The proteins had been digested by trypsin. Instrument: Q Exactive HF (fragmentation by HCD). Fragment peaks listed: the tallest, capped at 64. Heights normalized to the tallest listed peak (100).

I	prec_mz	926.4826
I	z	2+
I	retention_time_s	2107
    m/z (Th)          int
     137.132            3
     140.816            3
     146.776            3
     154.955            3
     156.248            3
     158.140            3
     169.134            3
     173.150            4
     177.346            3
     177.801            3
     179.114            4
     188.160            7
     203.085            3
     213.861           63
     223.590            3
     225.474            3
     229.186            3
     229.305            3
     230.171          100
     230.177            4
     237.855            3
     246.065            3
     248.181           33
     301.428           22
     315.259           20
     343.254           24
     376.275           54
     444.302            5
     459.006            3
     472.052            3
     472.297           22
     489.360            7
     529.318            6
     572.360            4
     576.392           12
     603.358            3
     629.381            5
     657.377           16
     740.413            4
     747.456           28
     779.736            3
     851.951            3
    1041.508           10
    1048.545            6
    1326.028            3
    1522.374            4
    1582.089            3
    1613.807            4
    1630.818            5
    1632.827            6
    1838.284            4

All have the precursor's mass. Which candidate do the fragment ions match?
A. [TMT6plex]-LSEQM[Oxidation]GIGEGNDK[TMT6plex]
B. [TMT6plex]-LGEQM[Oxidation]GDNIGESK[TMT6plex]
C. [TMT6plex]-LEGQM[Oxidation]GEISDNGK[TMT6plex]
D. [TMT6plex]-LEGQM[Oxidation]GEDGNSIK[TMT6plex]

It's D: [TMT6plex]-LEGQM[Oxidation]GEDGNSIK[TMT6plex]. Matched ions (b and y): 2 for A, 5 for B, 6 for C and 9 for D.

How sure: high
Interpreted peaks:
230.171,cleaved tag
376.275,y1
747.456,y5
343.254,b1
472.297,b2
315.259,a1
657.377,b4
576.392,y3
1041.508,b8-CH4SO
489.360,y2
1048.545,y8
529.318,b3
629.381,a4
444.302,a2
740.413,b5-CH4SO